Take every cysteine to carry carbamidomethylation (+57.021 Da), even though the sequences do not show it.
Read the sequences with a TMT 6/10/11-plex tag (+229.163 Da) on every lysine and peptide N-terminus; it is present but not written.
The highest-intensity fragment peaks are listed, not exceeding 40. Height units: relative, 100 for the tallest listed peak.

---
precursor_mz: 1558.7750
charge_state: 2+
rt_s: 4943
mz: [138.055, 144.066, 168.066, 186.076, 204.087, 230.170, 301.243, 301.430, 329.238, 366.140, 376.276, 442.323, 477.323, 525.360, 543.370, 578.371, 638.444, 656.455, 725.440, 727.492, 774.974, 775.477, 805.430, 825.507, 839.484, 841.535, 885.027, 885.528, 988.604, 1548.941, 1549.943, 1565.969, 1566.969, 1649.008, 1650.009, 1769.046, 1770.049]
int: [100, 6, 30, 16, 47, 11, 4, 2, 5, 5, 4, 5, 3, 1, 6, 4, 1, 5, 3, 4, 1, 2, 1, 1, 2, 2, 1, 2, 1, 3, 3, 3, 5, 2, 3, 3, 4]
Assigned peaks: 376.276 (y1+ +K), 477.323 (y2+ +T), 578.371 (y3+ +T), 725.440 (y4+ +F), 839.484 (y5+ +N), 329.238 (b1+ +V), 442.323 (b2+ +L), 543.370 (b3+ +T), 656.455 (b4+ +L), 727.492 (b5+ +A), 841.535 (b6+ +N), 988.604 (b7+ +F), 525.360 (b3-H2O+), 638.444 (b4-H2O+), 301.243 (a1+), 138.055 (HexNAc fragment), 144.066 (HexNAc fragment), 168.066 (HexNAc-2H2O), 186.076 (HexNAc-H2O), 204.087 (HexNAc), 366.140 (HexHexNAc), 885.027 (Y1++), 1565.969 (Y0+), 1769.046 (Y1+), 230.170 (tag ion), 885.528 (Y1++ isotope), 1566.969 (Y0+ isotope), 1770.049 (Y1+ isotope)
ID: VLTLANFTTK, glycosylated (about 1550 Da of glycan, composition uncertain), taking the precursor as the M+1 isotope peak (0.90)

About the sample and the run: Species sampled: Mus musculus. Protease used: trypsin. Spectra from Q Exactive HF, fragmentation method HCD.